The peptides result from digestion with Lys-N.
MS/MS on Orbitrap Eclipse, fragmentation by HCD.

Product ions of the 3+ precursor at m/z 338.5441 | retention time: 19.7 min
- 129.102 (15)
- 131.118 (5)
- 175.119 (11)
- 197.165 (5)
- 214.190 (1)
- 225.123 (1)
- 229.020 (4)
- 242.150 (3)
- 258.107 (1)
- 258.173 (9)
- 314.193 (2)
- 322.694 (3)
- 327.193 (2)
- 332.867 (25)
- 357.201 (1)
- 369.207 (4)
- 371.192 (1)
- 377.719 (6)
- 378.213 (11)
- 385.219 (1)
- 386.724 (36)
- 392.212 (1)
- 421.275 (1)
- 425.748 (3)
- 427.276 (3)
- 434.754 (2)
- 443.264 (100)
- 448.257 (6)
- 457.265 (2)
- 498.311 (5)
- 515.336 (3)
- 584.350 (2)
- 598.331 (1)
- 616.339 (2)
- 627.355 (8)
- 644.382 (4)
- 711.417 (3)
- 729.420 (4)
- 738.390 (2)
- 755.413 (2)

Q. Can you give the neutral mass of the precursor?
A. Evaluating 3 × (m/z − 1.00728) gives 1012.610 Da.

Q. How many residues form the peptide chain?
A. Its length is 8 residues.

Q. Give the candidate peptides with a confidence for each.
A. KLQEALRR (0.99)

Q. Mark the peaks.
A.
443.264	y7²⁺
386.724	y6²⁺
332.867	p-NH3³⁺
378.213	y6-NH3²⁺
175.119	y1
258.173	y4²⁺
627.355	y5-NH3
377.719	y6-H2O²⁺
498.311	y4-NH3
644.382	y5
427.276	y3-NH3
515.336	y4
322.694	y5²⁺
242.150	internal LQ
755.413	y6-NH3
434.754	y7-NH3²⁺
314.193	y2-NH3
258.107	internal QE
371.192	internal LQE
214.190	a2